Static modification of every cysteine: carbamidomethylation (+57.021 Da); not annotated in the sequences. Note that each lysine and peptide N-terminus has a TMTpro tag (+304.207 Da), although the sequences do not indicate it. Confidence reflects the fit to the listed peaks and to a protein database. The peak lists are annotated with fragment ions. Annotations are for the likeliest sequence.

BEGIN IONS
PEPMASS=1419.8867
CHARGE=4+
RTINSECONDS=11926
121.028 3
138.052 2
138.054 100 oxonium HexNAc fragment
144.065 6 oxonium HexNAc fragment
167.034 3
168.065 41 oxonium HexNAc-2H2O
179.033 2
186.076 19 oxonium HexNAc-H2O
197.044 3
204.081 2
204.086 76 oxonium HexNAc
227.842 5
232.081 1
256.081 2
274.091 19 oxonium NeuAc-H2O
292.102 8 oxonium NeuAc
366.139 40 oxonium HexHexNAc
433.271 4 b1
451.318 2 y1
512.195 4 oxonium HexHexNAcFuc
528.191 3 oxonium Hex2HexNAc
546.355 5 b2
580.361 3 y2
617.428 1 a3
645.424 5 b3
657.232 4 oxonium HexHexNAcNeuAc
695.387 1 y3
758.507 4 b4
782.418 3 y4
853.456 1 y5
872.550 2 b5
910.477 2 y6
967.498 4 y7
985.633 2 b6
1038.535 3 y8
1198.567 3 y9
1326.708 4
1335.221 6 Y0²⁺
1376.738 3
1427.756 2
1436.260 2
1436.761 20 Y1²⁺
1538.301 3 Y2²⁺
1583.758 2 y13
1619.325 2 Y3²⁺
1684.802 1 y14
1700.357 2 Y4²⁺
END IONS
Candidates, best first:
  QLVLN(HexNAc5Hex6Fuc1NeuAc3)LTGNTLCAGGASDEK (0.90)
Modified residues: an N-glycan of composition HexNAc5Hex6Fuc1NeuAc3 on N5; Formula: C216[13C]14H381N35[15N]4O121S; Precursor mass error: +4.3 ppm; Cleavages seen: 16 of 19; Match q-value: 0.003; From protein: Podocalyxin (PODXL, O00592); Position in protein: 356-375; Species: Homo sapiens

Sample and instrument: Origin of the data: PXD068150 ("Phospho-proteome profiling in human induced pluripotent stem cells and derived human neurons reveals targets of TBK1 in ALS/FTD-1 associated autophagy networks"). Sample origin: Homo sapiens. Experimental condition: method: TMTpro 18-plex, Orbitrap HCD MS2. Protein digestion was performed with trypsin. Ions fragmented via HCD.